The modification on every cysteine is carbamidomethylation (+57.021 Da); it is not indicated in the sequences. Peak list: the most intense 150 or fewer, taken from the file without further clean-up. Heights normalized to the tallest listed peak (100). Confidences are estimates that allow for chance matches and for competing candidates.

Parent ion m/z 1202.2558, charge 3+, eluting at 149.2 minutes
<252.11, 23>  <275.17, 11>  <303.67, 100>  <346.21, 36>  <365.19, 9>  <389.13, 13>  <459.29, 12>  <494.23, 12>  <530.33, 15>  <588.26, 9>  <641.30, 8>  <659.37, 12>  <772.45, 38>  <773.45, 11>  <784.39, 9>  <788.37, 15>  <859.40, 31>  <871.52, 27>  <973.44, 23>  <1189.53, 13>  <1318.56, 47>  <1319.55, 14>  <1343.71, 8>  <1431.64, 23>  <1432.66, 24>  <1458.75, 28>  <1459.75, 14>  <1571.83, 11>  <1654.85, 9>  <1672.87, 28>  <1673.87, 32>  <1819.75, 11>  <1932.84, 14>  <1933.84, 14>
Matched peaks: y2 +QK = 275.17; y3 +A = 346.21; y4 +I = 459.29; y5 +A = 530.33; y6 +E = 659.37; y7 +L = 772.45; y8 +V = 871.52; y12 = 1343.71; y13 +D = 1458.75; y14 +L = 1571.83; y15 +T = 1672.87; b2 +NH = 252.11; b3 +I = 365.19; b4 +E = 494.23; b5 +F = 641.30; b6 +F = 788.37; b7 +A = 859.40; b8 +N = 973.44; b10 +TD = 1189.53; b11 +E = 1318.56; b12 +I = 1431.64; b16 = 1819.75; b17 +I = 1932.84; y15-H2O = 1654.85; int SDDA = 389.13; y7 13C = 773.45; b11 13C = 1319.55; y13 13C = 1459.75; y15 13C = 1673.87; b17 13C = 1933.84
Ranking: {"NHIEFFANTDEISDDAITLDTEELVLEAIAQK": "very strong"}
Precursor error: -0.3 ppm; Explained intensity: 80%; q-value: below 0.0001; From protein: Diacylglycerol kinase (IGS65_001005, A0AAX1K3L6); Residues: 298-329; Precursor neutral mass: 3603.746 Da; Order not fixed by the main ion series: N1-H2, T9-D10, S13-A16, T21-L24, Q31-K32

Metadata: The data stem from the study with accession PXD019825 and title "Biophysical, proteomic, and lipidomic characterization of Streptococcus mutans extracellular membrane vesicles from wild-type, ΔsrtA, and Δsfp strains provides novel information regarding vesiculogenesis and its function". Sampled organism(s): Streptococcus mutans serotype C. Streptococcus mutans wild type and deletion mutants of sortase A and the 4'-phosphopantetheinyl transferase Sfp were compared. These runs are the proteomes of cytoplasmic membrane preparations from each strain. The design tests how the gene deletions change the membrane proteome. Experimental condition: material: cytoplasmic membrane; medium: Terleckyj defined medium; genotype: wild type. For digestion, trypsin was used. What were the spectra measured on? Q Exactive HF.